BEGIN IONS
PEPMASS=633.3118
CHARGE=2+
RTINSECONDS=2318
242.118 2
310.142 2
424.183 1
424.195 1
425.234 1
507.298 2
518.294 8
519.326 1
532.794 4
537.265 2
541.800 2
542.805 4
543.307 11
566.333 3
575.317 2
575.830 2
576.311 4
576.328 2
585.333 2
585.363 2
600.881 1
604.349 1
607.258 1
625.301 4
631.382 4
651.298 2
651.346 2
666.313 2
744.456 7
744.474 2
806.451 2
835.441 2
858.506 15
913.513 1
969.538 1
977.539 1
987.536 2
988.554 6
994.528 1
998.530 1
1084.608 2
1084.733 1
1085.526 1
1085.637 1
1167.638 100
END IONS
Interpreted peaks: y4 at 518.294; y5 at 631.382; y6 at 744.456; y7 at 858.506; y8 at 987.536; y9 at 1084.608; y9++ at 542.805; y8-H2O at 969.538; b3-H3PO4 at 310.142; b4-H3PO4 at 424.183; b5-H3PO4 at 537.265
Sequence: T(ph)PENLITEIR - 99%
Monoisotopic mass: 1264.6064 Da; Mass error: +2.1 ppm; Intensity explained: 22%; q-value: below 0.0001; From protein: HAUS augmin-like complex subunit 6 (HAUS6, Q7Z4H7); Protein positions: 584-593; Species: Homo sapiens; Measured neutral mass: 1264.609 Da

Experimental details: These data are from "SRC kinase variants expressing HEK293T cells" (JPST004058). Sample species: Homo sapiens. Cleaved with trypsin.